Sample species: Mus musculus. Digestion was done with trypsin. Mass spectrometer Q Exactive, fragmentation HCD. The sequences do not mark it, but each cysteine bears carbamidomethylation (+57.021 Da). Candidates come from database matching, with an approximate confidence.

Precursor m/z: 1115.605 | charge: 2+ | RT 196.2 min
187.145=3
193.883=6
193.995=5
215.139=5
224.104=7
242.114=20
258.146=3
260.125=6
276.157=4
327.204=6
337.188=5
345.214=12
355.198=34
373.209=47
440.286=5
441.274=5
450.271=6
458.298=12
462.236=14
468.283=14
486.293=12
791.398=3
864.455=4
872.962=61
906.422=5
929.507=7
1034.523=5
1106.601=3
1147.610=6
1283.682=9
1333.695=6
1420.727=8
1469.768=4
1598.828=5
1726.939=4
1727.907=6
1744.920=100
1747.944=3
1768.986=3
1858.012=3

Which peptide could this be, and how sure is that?
GTTLIPNLSSVLKDETVWEK
Posterior probability: 0.99
Lower-ranked matches: none found

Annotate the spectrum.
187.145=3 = internal TL-CO
193.883=6 = unassigned
193.995=5 = unassigned
215.139=5 = internal TL
224.104=7 = unassigned
242.114=20 = b3-H2O
258.146=3 = y2-H2O
260.125=6 = b3
276.157=4 = y2
327.204=6 = unassigned
337.188=5 = unassigned
345.214=12 = a4
355.198=34 = b4-H2O
373.209=47 = b4
440.286=5 = unassigned
441.274=5 = unassigned
450.271=6 = unassigned
458.298=12 = a5
462.236=14 = y3
468.283=14 = b5-H2O
486.293=12 = b5
791.398=3 = y6
864.455=4 = y15-NH3^2
872.962=61 = y15^2
906.422=5 = y7
929.507=7 = y16^2
1034.523=5 = y8
1106.601=3 = precursor-H2O^2
1147.610=6 = y9
1283.682=9 = unassigned
1333.695=6 = y11
1420.727=8 = y12
1469.768=4 = unassigned
1598.828=5 = unassigned
1726.939=4 = unassigned
1727.907=6 = y15-NH3
1744.920=100 = y15
1747.944=3 = unassigned
1768.986=3 = b17
1858.012=3 = y16